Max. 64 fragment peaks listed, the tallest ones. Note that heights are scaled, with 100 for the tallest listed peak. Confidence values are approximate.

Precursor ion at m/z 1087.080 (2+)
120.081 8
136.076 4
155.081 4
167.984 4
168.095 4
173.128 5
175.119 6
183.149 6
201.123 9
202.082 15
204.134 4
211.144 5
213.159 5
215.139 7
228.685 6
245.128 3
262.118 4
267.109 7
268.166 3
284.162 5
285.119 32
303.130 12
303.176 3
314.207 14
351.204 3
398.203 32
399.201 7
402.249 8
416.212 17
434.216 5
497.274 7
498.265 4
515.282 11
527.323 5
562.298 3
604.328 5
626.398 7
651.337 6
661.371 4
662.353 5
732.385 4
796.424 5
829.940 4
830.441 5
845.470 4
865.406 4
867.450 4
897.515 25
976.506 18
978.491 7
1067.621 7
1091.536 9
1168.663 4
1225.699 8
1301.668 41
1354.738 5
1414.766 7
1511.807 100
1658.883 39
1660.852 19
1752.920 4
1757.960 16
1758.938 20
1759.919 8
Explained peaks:
- y1, 175.119
- y3, 303.176
- y4, 434.216
- y6, 604.328
- y7, 732.385
- y8, 845.470
- y9, 976.506
- y10, 1091.536
- y12, 1301.668
- y12++, 651.337
- y13, 1414.766
- y14, 1511.807
- y15, 1658.883
- y15++, 829.940
- y16, 1757.960
- b2, 202.082
- b3, 303.130
- b4, 416.212
- b5, 515.282
- b6, 662.353
- b3-H2O, 285.119
- b4-H2O, 398.203
- b5-H2O, 497.274
- b5-NH3, 498.265
- internal PL-CO, 183.149
- internal PL, 211.144
- internal IV, 213.159
- internal TI, 215.139
- internal FP, 245.128
- internal TIV, 314.207
- immonium F, 120.081
- y15++ M+1, 830.441
Peptide matches: {"NSTIVFPLPIDMLQGIMGAR": "99%"}
Modifications: none; Calculated monoisotopic mass: 2172.1435 Da; Matched intensity: 68%; Cleavages seen: 15 of 19; Neutral mass: 2172.145 Da

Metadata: enzyme=trypsin. Instrument: Q Exactive HF; fragmentation: HCD.